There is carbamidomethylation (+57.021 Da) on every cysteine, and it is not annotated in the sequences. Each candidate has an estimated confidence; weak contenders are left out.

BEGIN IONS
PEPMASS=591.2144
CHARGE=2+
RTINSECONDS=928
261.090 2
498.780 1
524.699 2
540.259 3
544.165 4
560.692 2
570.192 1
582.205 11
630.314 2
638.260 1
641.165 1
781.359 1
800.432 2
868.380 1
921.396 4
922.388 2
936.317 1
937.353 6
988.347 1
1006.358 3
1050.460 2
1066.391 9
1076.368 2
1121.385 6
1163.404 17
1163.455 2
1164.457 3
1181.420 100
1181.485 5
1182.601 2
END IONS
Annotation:
mz,ion
524.699,y8-18^2
540.259,y4
582.205,prec-18^2
937.353,y7
1066.391,y8
1181.420,prec
Leading candidate: DEFPDYAMR, carrying a calcium ion in place of two protons (+37.947 Da) at an undetermined site
Confidence: toss-up, 40%

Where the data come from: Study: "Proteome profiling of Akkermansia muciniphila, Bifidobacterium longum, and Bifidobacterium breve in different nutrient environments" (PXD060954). The sample is from Akkermansia muciniphila ATCC BAA-835. Cell pellets lysed in 8 M urea, reduced, FASP alkylation and trypsin digestion, C18 ZipTip desalting; nanoElute C18 (25 cm Aurora) separation on a timsTOF Pro in positive DDA-PASEF mode; spectral counting (NSAF) quantification. The sample: strain: ATCC BAA-835; treatment: monoculture; medium: BHI base medium; material: cell pellet; time: 24 h. For digestion, trypsin was used. MS/MS acquired on timsTOF Pro.